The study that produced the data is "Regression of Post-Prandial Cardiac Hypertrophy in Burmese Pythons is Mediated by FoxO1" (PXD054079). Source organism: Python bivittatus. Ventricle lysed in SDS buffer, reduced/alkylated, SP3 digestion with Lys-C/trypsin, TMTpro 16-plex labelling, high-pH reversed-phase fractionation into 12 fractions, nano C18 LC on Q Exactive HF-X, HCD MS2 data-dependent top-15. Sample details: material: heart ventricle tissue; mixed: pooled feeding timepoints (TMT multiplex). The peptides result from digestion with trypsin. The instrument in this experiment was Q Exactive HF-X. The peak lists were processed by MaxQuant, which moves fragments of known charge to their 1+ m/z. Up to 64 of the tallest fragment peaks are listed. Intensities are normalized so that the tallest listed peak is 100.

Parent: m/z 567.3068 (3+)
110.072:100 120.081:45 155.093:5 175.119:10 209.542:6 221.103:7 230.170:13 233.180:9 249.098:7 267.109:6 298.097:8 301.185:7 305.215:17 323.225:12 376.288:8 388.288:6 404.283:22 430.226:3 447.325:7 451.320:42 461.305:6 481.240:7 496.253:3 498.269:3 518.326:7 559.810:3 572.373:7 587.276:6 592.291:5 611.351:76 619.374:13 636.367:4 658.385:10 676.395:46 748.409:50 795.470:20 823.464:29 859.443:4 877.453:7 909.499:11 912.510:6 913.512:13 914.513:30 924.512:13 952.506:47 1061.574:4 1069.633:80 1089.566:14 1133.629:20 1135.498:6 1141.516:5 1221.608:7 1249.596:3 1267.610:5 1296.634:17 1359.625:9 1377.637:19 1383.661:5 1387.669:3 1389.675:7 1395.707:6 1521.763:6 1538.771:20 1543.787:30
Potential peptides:
  (tmtpro)-VGGTGFEHC(cam)K(tmtpro) (confident)
Mods: a TMTpro tag on the N-terminus, carbamidomethylation on C9 and a TMTpro tag on K10; Precursor mass error: -1.4 ppm; Share of listed intensity explained: 61%; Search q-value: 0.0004; Source protein: Complement factor B-like (LOC103052347, A0A9F2REA6); Position in protein: 86-95; Measured neutral mass: 1698.899 Da
Annotation:
451.320	y1
611.351	y2
748.409	y3
877.453	y4
1296.634	y9
404.283	b1
461.305	b2
518.326	b3
619.374	b4
676.395	b5
823.464	b6
952.506	b7
1089.566	b8
1249.596	b9
859.443	y4-H2O
430.226	y4-H2O^2+
1221.608	y8-H2O
658.385	b5-H2O
376.288	a1
795.470	a6
924.512	a7
1061.574	a8
249.098	internal EH-H2O
267.109	internal EH
298.097	internal HC(cam)
110.072	Imm-H
120.081	Imm-F
305.215	tag ion